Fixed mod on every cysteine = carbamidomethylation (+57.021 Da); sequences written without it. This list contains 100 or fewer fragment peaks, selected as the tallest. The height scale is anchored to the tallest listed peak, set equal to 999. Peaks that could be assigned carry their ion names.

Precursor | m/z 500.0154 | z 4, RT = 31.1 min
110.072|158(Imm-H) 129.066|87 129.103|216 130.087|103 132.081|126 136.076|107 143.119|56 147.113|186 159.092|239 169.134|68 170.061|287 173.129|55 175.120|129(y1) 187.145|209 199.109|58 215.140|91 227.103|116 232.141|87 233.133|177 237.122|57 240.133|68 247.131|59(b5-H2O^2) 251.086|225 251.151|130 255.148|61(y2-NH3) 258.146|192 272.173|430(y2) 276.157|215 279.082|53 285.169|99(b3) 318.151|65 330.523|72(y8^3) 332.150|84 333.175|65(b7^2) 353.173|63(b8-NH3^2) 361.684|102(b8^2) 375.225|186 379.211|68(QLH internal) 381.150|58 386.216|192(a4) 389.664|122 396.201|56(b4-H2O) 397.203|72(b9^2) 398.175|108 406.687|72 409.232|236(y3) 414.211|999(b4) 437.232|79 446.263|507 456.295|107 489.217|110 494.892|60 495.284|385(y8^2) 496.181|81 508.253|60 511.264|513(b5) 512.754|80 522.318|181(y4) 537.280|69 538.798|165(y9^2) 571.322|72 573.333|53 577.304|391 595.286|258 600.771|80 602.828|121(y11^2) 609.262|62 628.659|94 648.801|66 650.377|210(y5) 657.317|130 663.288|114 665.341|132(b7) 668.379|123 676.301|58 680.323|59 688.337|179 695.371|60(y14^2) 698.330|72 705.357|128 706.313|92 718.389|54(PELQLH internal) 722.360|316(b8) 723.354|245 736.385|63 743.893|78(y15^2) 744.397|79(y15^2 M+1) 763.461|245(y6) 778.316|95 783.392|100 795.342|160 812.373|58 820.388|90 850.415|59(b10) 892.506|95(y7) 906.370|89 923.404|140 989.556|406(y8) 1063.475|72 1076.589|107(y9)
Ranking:
1. RGAEPPGGAGASPELQLHPR | 99%
Modified residues: none
Calculated mass: 1996.0239 Da
Mass error: +4.3 ppm
Bond coverage: 17 of 19
Species: Homo sapiens
Measured neutral mass: 1996.032 Da
Order not shown by the fragments: R1-A3

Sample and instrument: The sample analysed here came from Homo sapiens. Precursors were fragmented using HCD.